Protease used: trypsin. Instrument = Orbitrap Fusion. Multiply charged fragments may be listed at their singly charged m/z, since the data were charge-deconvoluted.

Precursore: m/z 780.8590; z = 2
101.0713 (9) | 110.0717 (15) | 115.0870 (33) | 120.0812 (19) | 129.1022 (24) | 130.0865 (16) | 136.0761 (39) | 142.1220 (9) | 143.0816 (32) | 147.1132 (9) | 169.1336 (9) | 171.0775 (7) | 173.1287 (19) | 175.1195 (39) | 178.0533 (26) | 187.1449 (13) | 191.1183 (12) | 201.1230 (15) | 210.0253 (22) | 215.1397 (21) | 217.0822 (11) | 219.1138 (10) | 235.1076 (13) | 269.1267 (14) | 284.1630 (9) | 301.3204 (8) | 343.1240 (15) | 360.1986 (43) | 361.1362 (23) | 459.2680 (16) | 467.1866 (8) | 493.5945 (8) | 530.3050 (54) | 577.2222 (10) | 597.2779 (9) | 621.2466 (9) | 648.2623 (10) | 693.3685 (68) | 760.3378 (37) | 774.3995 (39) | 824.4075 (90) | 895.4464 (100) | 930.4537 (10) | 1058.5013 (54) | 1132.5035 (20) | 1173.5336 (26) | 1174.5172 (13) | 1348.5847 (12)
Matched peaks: 175.12: y1 +R, 360.20: y3 +AN, 459.27: y4 +V, 530.31: y5 +A, 693.37: y6 +Y, 824.41: y7 +M, 895.45: y8 +A, 1058.50: y9 +Y, 1173.53: y10 +D, 143.08: b2 +AA, 269.13: b4-H2O, 648.26: b7-H2O, 115.09: a2, 217.08: int TD, 235.11: int YA, 361.14: int SGTD, 136.08: imm(Y)
Hits:
#1 AASGTDYAMYAVANR (99%)
PTMs: none
Monoisotopic mass: 1559.7038 Da
Mass error: -0.3 ppm
Bond coverage: 10 of 14
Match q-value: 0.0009
Stretches of unproven order: S3-T5, A13-N14